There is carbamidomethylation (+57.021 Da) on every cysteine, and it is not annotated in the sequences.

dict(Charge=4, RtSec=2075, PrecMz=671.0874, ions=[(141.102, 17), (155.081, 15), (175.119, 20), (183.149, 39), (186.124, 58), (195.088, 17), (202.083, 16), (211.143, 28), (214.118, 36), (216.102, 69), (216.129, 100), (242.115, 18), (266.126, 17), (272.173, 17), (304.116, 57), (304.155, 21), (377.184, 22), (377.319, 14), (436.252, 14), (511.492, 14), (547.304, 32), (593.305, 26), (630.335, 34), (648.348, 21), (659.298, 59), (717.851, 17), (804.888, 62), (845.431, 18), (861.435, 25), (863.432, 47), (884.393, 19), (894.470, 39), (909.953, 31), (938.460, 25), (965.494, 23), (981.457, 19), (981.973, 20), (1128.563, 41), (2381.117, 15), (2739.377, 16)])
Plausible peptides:
- GHAPLATASGPLSSPAREPPQPEEER (prob. 0.99)
Modifications: none
Formula: C114H181N35O40
Mass error: -0.0 ppm
Bond coverage: 14 of 25
Protein: Transmembrane protein 163 (TMEM163, A6QQX9)
Position in protein: 23-48
Protein's organism: Bos taurus
Measured neutral mass: 2680.320 Da
Order not fixed by the main ion series: G1-H2, P4-A6, P15-E18, P20-Q21, P22-E25
Peak labels: 804.89 [y14++]; 659.30 [y5]; 863.43 [b10]; 183.15 [int. PL-CO]; 630.34 [b7-H2O]; 547.30 [b6]; 909.95 [y16++]; 211.14 [int. PL]; 938.46 [y17++]; 861.44 [y15++]; 648.35 [b7]; 981.97 [y18++]; 175.12 [y1]; 981.46 [y8]; 884.39 [y7]; 845.43 [b10-H2O]; 242.12 [int. SGP]; 266.13 [b3]; 195.09 [b2]; 717.85 [y12++]; 155.08 [int. GP]

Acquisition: This one is from Bos taurus. Conditions of this sample: material: anterior pituitary; treatment: high plane of nutrition; time: 21 weeks of age. The proteins had been digested by trypsin. Fragmentation: HCD; instrument: Q Exactive HF.